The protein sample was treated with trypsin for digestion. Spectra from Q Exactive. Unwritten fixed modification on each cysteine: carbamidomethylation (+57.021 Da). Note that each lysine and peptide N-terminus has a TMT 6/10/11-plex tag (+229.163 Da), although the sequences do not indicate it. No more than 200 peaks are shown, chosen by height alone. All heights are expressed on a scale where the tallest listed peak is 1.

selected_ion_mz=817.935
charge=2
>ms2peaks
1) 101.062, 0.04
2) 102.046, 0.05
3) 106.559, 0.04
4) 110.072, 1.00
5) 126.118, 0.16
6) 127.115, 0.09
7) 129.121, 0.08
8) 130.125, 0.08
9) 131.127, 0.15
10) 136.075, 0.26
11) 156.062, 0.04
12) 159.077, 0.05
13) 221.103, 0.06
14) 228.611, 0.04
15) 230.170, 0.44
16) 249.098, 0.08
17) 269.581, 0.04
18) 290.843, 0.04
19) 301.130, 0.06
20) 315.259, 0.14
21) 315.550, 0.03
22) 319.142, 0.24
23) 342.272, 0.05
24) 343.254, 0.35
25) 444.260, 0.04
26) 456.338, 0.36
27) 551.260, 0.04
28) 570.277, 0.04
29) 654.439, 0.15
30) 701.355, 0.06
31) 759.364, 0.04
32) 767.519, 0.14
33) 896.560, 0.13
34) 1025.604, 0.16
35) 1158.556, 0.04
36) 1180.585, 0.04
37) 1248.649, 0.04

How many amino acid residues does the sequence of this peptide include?
11 residues long.

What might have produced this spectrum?
IIPTLEEYQHY
Chance of being right: 99%

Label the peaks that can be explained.
110.07 is imm H, 126.12 is tag reporter, 136.08 is imm Y, 230.17 is tag ion, 301.13 is y2-H2O, 315.26 is a1, 319.14 is y2, 343.25 is b1, 456.34 is b2, 570.28 is int(PTLEE), 654.44 is b4, 767.52 is b5, 896.56 is b6, 1025.60 is b7

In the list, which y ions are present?
y2.

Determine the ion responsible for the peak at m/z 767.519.
The ion b5 accounts for m/z 767.519: the first 5 residues (IIPTL), charge 1+.

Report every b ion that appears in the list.
b1, b2, b4, b5, b6 and b7.